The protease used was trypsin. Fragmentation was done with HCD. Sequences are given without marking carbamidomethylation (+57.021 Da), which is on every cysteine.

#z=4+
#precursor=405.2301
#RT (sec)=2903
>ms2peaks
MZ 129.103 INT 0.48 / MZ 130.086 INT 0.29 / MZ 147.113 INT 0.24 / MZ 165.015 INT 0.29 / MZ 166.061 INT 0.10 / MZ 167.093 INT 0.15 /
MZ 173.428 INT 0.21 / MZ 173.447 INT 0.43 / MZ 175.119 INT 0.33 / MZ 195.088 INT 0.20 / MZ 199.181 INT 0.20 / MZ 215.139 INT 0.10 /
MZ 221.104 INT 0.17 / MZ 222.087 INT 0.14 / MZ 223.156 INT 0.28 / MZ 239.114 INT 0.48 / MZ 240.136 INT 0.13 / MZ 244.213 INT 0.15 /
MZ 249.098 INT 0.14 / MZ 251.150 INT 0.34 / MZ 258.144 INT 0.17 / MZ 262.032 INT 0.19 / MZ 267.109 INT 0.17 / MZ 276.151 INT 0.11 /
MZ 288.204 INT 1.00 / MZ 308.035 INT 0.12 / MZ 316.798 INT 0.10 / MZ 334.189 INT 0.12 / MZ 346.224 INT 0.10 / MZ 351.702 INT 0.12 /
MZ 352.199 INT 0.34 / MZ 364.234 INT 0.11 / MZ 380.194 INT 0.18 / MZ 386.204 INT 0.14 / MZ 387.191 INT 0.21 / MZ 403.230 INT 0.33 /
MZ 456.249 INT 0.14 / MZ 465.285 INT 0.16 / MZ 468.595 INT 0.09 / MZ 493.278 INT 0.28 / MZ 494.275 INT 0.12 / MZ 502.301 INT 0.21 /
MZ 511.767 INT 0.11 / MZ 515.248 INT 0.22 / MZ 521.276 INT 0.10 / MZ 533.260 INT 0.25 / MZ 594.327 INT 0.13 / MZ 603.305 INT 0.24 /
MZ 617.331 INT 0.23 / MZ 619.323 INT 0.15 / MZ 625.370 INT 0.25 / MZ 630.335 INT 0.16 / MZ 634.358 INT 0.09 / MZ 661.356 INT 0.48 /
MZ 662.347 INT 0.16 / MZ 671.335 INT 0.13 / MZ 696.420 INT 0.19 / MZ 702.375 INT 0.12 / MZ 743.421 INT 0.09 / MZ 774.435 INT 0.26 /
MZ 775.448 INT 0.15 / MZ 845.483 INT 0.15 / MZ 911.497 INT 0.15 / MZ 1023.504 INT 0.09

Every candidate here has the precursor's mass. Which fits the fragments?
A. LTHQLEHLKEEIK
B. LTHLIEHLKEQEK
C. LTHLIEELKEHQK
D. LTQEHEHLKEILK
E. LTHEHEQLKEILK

Option B.

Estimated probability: 99%
Peak annotations:
129.103: y1-H2O
130.086: y1-NH3
147.113: y1
215.139: b2
258.144: y2-H2O
276.151: y2
334.189: b3-H2O
352.199: b3
364.234: internal HLI
380.194: internal IEH
386.204: y3-H2O
387.191: y3-NH3
456.249: y7^2
465.285: b4
468.595: y11^3
493.278: internal HLIE
511.767: y8-H2O^2
515.248: y4-H2O
533.260: y4
661.356: y5
702.375: y11^2
774.435: y6
911.497: y7
1023.504: y8-NH3